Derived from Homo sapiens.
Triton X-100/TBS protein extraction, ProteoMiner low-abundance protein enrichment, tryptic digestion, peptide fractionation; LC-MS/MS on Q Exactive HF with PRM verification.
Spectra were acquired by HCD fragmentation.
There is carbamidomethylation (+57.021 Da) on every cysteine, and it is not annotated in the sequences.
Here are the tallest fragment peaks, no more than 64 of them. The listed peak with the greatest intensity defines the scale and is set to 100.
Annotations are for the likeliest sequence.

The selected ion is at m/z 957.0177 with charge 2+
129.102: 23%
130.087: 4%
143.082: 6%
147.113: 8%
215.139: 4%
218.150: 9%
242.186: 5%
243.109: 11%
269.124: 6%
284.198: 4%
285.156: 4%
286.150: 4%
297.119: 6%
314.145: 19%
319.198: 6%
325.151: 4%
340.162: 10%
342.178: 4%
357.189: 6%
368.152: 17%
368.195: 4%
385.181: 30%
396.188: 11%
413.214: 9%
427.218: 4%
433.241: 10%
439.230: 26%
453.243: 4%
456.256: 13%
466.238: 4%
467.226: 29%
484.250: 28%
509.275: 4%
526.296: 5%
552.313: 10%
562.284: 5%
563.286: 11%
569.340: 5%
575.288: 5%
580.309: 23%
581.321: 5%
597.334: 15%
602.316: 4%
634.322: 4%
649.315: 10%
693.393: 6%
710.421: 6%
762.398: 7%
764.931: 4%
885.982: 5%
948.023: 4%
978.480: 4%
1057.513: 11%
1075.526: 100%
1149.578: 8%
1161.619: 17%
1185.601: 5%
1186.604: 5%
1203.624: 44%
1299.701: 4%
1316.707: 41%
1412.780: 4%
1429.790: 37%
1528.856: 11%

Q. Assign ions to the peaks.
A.
147.113	y1
218.150	y2
319.198	y3
433.241	y4
562.284	y5
649.315	y6
762.398	y7
978.480	y9
1075.526	y10
1203.624	y11
602.316	y11 2+
1316.707	y12
1429.790	y13
1528.856	y14
764.931	y14 2+
885.982	y17 2+
143.082	b2
314.145	b4
385.181	b5
484.250	b6
597.334	b7
710.421	b8
129.102	y1-H2O
130.087	y1-NH3
1057.513	y10-H2O
1185.601	y11-H2O
1186.604	y11-NH3
297.119	b4-NH3
368.152	b5-NH3
466.238	b6-H2O
467.226	b6-NH3
580.309	b7-NH3
693.393	b8-NH3
286.150	a4
357.189	a5
456.256	a6
569.340	a7
948.023	precursor-H2O 2+
242.186	int(IK)
243.109	int(AGN)
284.198	int(AVI)
285.156	int(NAV)
342.178	int(GNAV)
427.218	int(PSEL)

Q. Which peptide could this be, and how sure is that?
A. AAGNAVIIKPSELSENTAK
ID confidence: near certain
Other possibilities: none found

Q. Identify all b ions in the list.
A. b2, b4, b5, b6, b7 and b8.

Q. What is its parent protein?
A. Aldehyde dehydrogenase family 3 member A2 (ALDH3A2, P51648), residues 127 to 145.

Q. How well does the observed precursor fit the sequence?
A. The calculated m/z comes out at 957.0206, for an error of -3.0 ppm.

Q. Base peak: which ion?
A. The peak at m/z 1075.526 is y10: the last 10 residues (PSELSENTAK), charge 1+.